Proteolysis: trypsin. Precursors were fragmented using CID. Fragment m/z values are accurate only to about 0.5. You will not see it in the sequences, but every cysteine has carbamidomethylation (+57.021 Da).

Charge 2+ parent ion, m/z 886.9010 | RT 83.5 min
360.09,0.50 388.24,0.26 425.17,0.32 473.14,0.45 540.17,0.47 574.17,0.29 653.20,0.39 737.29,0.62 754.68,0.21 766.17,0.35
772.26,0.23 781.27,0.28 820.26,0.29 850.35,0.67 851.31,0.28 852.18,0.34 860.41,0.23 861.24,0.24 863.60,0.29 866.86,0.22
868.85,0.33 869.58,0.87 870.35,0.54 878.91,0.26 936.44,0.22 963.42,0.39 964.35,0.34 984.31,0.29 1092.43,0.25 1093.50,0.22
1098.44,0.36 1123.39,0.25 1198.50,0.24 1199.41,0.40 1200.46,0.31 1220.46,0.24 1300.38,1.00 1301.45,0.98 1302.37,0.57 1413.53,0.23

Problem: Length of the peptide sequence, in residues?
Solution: Residue count: 14.

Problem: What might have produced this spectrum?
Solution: DPFITTDYMTYMFK
ID confidence: 0.99

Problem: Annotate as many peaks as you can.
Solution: 360.09 = b(3) | 425.17 = y(3) | 473.14 = b(4) | 574.17 = b(5) | 772.26 = b(7)-H2O | 781.27 = y(12)²⁺ | 820.26 = y(6) | 1098.44 = y(8) | 1199.41 = y(9) | 1200.46 = y(9) iso1 | 1300.38 = y(10) | 1301.45 = y(10) iso1 | 1413.53 = y(11)

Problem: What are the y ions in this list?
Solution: y3, y6, y8, y9, y10, y11 and y12.

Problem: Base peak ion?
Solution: The identity of the m/z 1300.38 peak is y(10): the last 10 residues (TTDYMTYMFK), charge 1+.